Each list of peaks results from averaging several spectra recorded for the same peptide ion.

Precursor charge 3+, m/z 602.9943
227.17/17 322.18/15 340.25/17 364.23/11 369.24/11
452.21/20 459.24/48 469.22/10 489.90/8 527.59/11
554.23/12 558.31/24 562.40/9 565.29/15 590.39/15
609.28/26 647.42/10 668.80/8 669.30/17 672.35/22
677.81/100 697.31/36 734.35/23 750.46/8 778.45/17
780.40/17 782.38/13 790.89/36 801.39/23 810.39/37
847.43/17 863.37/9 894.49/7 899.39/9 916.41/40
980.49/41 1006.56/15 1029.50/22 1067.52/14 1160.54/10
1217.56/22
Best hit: LLLIHGMIDENVHFR (confidence 0.99)
Calculated monoisotopic mass: 1805.9611 Da
Ion assignments: b2 227.17 | y2 322.18 | b3 340.25 | int(LIH) 364.23 | y3 459.24 | y12+++ 489.90 | y13+++ 527.59 | y4 558.31 | a5 562.40 | y14+++ 565.29 | b5 590.39 | y10++ 609.28 | b6 647.42 | y11-H2O++ 668.80 | y11-NH3++ 669.30 | y5 672.35 | y11++ 677.81 | y12++ 734.35 | a7 750.46 | b7 778.45 | y13-NH3++ 782.38 | y13++ 790.89 | y6 801.39 | y14++ 847.43 | y7-NH3 899.39 | y7 916.41 | b9 1006.56 | y8 1029.50 | y9 1160.54 | y10 1217.56

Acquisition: Species: Zea mays. Which fragmentation method? CID.